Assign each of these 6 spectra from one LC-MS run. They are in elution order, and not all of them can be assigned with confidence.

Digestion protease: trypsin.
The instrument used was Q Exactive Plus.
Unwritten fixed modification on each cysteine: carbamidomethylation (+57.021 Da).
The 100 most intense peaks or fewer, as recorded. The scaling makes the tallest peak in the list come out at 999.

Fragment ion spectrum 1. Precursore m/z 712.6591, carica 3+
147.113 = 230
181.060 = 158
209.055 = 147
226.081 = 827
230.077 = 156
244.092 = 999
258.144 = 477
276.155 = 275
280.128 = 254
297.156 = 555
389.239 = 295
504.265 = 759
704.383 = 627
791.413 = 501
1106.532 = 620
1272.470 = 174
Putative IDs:
1) ENVNDSENKSNNSSIDIEK [90%]
Interpreted peaks: b2 244.092, b2-H2O 226.081, y4 504.265, y6 704.383, y10 1106.532, y7 791.413, y2-H2O 258.144, y3 389.239, y2 276.155, y1 147.113, internal-ND 230.077

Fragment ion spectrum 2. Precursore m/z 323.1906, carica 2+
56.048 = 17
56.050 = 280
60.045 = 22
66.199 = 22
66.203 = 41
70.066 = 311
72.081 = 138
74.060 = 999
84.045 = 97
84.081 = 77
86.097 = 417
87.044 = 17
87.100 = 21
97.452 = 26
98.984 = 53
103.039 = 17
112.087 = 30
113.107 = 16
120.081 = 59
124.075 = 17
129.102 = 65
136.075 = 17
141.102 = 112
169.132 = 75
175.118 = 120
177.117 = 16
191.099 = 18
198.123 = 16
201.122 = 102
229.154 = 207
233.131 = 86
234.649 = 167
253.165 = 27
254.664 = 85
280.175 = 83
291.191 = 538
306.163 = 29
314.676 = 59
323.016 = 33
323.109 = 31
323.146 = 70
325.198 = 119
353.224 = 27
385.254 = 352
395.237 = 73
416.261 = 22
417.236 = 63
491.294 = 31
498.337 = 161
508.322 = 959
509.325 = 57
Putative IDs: not identified

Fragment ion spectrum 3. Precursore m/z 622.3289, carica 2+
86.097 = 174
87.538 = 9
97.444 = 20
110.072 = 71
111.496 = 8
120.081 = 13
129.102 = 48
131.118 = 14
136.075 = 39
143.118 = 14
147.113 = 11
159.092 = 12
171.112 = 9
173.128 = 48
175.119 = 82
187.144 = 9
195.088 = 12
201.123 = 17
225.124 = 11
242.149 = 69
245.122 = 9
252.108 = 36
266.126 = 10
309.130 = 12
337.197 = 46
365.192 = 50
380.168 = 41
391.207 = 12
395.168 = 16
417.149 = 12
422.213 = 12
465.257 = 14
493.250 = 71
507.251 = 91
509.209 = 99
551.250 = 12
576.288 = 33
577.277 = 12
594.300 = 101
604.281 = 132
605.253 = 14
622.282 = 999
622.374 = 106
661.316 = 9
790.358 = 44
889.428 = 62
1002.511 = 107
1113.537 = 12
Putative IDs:
1) IQLVEEELDR [90%]
Interpreted peaks: Imm-L/I 86.097, y8 1002.511, y1 175.119, y8-NH3 2+ 493.250, b2 242.149, y7 889.428, y6 790.358, y9-NH3 1113.537, b2-NH3 225.124, y5 661.316

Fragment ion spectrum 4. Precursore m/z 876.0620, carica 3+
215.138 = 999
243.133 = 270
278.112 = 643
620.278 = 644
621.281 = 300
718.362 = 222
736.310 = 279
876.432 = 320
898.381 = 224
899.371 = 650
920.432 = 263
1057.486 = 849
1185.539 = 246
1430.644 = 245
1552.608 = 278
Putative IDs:
1) EIYNFSEAEINMQHSDTLEAER [90%]
Interpreted peaks: a2 215.138, y9 1057.486, internal-YN 278.112, b2 243.133, y8 920.432, y10 1185.539, y12 1430.644, y6 718.362

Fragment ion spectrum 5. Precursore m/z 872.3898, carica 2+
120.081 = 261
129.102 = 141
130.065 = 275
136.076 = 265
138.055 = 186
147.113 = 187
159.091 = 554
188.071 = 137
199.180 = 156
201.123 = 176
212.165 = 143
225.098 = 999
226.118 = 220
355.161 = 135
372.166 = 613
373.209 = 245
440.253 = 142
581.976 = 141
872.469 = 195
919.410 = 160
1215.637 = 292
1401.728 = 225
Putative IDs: not identified

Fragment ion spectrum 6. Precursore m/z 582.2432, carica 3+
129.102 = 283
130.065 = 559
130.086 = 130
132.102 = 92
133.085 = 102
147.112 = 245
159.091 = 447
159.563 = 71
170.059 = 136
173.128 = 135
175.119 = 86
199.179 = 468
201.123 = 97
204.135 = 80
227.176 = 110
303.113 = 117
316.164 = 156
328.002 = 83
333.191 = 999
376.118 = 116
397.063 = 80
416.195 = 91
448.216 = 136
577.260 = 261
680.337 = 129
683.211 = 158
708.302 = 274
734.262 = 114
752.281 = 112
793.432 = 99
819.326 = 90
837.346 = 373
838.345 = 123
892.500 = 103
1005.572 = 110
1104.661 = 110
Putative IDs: unassigned